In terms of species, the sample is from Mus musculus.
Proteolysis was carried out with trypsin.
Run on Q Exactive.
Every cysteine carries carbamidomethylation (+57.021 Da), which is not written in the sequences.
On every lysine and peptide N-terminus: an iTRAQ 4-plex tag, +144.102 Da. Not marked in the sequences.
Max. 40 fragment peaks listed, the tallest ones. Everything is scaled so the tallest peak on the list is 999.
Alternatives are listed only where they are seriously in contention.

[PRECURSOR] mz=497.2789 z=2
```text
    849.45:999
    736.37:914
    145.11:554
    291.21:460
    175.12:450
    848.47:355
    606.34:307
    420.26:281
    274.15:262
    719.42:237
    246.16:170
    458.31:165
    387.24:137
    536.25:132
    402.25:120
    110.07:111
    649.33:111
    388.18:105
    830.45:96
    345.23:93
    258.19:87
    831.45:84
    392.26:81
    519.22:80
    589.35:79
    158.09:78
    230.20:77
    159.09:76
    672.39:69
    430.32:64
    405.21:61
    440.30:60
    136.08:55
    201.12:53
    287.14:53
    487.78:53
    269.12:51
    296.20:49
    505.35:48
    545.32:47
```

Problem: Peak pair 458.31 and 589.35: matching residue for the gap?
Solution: Here the gap is 131.04, a match for methionine (M) with its residue mass of 131.04.

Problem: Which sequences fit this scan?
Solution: ISIMTER (0.98)

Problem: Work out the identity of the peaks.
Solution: intact tag = 145.11 | y(1)-NH3 = 158.09 | y(1) = 175.12 | a(1) = 230.20 | b(1) = 258.19 | y(2)-NH3 = 287.14 | b(2) = 345.23 | y(3)-NH3 = 388.18 | y(3) = 405.21 | a(3) = 430.32 | b(3)-H2O = 440.30 | b(3) = 458.31 | y(4)-NH3 = 519.22 | y(4) = 536.25 | b(4) = 589.35 | y(5) = 649.33 | b(5)-H2O = 672.39 | y(6) = 736.37

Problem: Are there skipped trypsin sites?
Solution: Count: 0.

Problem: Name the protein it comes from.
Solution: Annexin A2 (Anxa2, P07356), residues 214 to 220 (shared; other genes: 1).